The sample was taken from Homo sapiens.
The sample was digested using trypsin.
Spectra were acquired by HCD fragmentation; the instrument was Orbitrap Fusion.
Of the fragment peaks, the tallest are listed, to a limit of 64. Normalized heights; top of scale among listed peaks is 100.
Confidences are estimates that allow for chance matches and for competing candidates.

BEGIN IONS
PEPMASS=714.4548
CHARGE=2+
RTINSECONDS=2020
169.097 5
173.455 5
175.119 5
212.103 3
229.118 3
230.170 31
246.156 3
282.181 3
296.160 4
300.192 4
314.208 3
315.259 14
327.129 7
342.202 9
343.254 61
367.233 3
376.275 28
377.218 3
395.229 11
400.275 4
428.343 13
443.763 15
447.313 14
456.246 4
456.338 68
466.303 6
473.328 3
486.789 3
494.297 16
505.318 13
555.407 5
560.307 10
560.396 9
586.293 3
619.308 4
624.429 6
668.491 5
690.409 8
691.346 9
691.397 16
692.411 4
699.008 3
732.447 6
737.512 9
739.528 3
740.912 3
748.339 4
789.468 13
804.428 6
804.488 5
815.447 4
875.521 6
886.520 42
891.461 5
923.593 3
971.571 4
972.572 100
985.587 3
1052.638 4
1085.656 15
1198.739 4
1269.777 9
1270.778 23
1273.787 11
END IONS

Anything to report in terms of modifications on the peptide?
Yes, it bears a TMT 6/10/11-plex tag on the N-terminus and a TMT 6/10/11-plex tag on K8.

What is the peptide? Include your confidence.
(tmt)-LIPALWEK(tmt) (firm)

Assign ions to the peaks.
376.28 [y1]; 505.32 [y2]; 691.40 [y3]; 804.49 [y4]; 875.52 [y5]; 972.57 [y6]; 486.79 [y6++]; 1085.66 [y7]; 343.25 [b1]; 456.34 [b2]; 624.43 [b4]; 737.51 [b5]; 923.59 [b6]; 1052.64 [b7]; 315.26 [a1]; 428.34 [a2]; 169.10 [PA internal]; 282.18 [IPA internal]; 230.17 [whole tag]

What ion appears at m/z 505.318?
The signal at m/z 505.318 is annotated y2: the last 2 residues (EK), charge 1+.